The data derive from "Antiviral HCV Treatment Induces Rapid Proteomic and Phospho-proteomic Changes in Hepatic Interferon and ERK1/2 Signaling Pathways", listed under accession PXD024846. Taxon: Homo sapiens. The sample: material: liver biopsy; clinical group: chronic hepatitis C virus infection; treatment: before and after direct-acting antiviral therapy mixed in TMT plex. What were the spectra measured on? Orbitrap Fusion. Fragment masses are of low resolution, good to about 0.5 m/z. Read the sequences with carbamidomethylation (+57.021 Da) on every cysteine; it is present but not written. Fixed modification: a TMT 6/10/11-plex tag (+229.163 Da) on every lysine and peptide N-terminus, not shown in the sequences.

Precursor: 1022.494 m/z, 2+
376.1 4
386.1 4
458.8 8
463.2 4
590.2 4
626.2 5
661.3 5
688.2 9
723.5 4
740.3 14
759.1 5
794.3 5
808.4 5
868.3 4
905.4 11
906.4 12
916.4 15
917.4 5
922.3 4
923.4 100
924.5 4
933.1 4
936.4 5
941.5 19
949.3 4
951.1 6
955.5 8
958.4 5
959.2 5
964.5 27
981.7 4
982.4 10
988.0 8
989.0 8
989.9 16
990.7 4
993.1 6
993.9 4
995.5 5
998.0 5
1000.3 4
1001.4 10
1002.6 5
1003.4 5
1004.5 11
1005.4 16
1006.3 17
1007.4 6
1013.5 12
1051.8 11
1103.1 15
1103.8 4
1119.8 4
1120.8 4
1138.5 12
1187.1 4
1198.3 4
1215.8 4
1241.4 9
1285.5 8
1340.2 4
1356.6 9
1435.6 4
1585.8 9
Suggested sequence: S(ph)SGFAFDPSVNYSK
Match probability: 0.50
Alternatives: SS(ph)GFAFDPSVNYSK, probability 0.50
Precursor neutral mass: 2042.973 Da
Peak annotations, assuming the first: 376.1 = y1 | 386.1 = b2-H3PO4 | 463.2 = y2 | 590.2 = b4-H3PO4 | 626.2 = y3 | 661.3 = b5-H3PO4 | 688.2 = b4 | 740.3 = y4 | 759.1 = b5 | 808.4 = b6-H3PO4 | 906.4 = b6 | 923.4 = b7-H3PO4 | 924.5 = b7-H3PO4 M+1 | 1005.4 = y7-H2O | 1013.5 = p-H2O^2+ | 1138.5 = y8 | 1285.5 = y9 | 1356.6 = y10